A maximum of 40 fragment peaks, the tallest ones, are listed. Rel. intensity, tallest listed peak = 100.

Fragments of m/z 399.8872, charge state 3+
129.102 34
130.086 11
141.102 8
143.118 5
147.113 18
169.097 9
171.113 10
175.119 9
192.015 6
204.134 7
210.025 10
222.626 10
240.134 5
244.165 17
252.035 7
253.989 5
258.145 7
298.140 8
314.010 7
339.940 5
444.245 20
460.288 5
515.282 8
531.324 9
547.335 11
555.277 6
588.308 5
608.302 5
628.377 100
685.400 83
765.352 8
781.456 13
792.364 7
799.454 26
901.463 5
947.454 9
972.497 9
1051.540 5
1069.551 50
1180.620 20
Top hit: KPAEEKAPAEK
Certainty: 0.99
Other contenders: none
Modifications: none
Formula: C52H88N14O18
Share of listed intensity explained: 32%
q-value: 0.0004
Measured neutral mass: 1196.640 Da
Order not shown by the fragments: P8-E10
Peak identities: y1-H2O = 129.102, y1-NH3 = 130.086, y1 = 147.113, y4^2+ = 222.626, internal APA = 240.134, y5^2+ = 258.145, internal PAE = 298.140, y4 = 444.245, y5 = 515.282, b5 = 555.277, y8 = 901.463, y9 = 972.497, b10 = 1051.540, y10 = 1069.551

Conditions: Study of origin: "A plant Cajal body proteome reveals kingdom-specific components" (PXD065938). Sample: Nicotiana benthamiana. Sample conditions: material: leaf nuclear fractions and isolated Cajal bodies; extract: fluorescence-activated sorted nuclei and particles, crosslink reversed; method: label-free, Orbitrap Exploris 480, top20 HCD; pooled peak list. Cleaved with trypsin. Multiply charged fragments may be listed at their singly charged m/z, since the data were charge-deconvoluted.